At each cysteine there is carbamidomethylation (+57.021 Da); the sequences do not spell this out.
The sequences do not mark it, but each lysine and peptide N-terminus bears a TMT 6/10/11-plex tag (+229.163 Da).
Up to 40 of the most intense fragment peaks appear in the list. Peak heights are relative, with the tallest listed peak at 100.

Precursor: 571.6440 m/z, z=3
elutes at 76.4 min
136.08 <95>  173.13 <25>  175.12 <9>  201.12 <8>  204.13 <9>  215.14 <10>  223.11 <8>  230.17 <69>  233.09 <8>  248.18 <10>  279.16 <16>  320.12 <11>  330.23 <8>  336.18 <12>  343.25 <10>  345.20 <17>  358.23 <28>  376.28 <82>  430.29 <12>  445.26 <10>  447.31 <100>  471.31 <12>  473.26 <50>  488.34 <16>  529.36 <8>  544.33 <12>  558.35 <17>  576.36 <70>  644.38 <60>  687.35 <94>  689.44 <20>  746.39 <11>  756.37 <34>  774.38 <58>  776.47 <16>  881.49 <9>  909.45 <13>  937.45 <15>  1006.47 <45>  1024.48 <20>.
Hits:
1. DQVDSYSLEAK (confidence 0.99)
Mods: only the fixed ones
Mass error: +3.9 ppm
Bond coverage: 9 of 10
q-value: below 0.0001
Organism: Mus musculus
Neutral mass: 1711.910 Da
Residues the ladder does not order: V3-D4
Peak labels:
136.08 <95>(imm. Y)  173.13 <25>(internal-SL-CO)  175.12 <9>(?)  201.12 <8>(internal-SL)  204.13 <9>(?)  215.14 <10>(?)  223.11 <8>(?)  230.17 <69>(whole tag)  233.09 <8>(?)  248.18 <10>(?)  279.16 <16>(?)  320.12 <11>(?)  330.23 <8>(?)  336.18 <12>(?)  343.25 <10>(?)  345.20 <17>(b1)  358.23 <28>(?)  376.28 <82>(y1)  430.29 <12>(y2-NH3)  445.26 <10>(a2)  447.31 <100>(y2)  471.31 <12>(?)  473.26 <50>(b2)  488.34 <16>(?)  529.36 <8>(?)  544.33 <12>(a3)  558.35 <17>(y3-H2O)  576.36 <70>(y3)  644.38 <60>(?)  687.35 <94>(b4)  689.44 <20>(y4)  746.39 <11>(a5)  756.37 <34>(b5-H2O)  774.38 <58>(b5)  776.47 <16>(y5)  881.49 <9>(?)  909.45 <13>(a6)  937.45 <15>(b6)  1006.47 <45>(b7-H2O)  1024.48 <20>(b7).

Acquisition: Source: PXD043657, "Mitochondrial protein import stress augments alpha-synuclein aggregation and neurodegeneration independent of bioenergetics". Biological source: Mus musculus. Conditions of this sample: material: spinal cord, Triton X-100 insoluble fraction; extract: 0.5% Triton X-100 insoluble fraction. Protease: trypsin. Instrument of acquisition: Orbitrap Fusion Lumos.